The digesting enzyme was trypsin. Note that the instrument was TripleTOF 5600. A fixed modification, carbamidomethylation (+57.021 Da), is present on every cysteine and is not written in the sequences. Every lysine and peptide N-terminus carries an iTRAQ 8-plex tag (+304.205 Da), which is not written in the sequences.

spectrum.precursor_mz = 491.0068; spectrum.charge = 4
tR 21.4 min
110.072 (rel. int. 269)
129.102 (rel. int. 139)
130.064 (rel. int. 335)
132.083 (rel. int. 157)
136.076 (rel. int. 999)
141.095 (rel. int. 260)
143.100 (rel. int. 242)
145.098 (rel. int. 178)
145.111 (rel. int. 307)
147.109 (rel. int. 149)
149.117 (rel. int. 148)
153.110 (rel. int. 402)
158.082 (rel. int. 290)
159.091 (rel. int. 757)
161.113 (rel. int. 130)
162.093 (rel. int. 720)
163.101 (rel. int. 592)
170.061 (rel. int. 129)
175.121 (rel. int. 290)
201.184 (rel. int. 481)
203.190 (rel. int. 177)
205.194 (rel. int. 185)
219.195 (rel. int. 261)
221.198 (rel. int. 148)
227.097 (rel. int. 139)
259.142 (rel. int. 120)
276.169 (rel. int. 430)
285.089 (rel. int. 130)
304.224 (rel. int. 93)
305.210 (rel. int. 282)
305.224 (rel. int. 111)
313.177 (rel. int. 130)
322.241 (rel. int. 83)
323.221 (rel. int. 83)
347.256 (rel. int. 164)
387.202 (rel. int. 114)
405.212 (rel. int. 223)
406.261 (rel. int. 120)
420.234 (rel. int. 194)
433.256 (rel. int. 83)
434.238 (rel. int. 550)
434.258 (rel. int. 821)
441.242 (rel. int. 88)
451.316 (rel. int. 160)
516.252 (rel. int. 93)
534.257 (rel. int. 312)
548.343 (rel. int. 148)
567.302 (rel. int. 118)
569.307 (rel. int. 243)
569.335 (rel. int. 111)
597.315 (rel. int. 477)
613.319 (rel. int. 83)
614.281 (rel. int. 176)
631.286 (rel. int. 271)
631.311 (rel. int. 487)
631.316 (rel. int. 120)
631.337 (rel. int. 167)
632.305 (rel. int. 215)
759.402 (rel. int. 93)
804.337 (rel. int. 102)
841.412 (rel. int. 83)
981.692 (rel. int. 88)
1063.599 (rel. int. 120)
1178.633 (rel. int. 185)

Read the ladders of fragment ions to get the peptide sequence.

Precursor (4+) at m/z 491.0068: neutral mass 1959.998 Da.

y ladder, starting at 19.018 for water plus a proton, read from the C-terminus:
y1 175.121: +156.103 = R
y2 276.169: +101.048 = T
y3 405.212: +129.043 = E
y4 534.257: +129.045 = E
y5 631.311: +97.054 = P
y6 1063.599: +432.288 = K(+304.21)
y7 1178.633: +115.034 = D
From the last y ion to the intact peptide (MH+): 782.37 = a stretch of undetermined residues

Take a proton (1.007) as the start and read the b series from the N-terminus:
b1 434.258: +433.251 = E with the terminal +304.21
b2 597.315: +163.057 = Y

Given the precursor mass, the b ion at 597.315 and the y ion at 1178.633 break bonds that are 186.06 apart: W

The peptide matched here is EYWDKPEETR; its mass is calculated as 1960.015 Da.

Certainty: 99%
Fragment annotation: y1 = 175.121 | y2 = 276.169 | y3 = 405.212 | y4 = 534.257 | y5 = 631.311 | y6 = 1063.599 | y7 = 1178.633 | b1 = 434.258 | b2 = 597.315 | y2-NH3 = 259.142 | y3-H2O = 387.202 | y4-H2O = 516.252 | y5-NH3 = 614.281 | a1 = 406.261 | a2 = 569.335 | imm Y = 136.076 | imm W = 159.091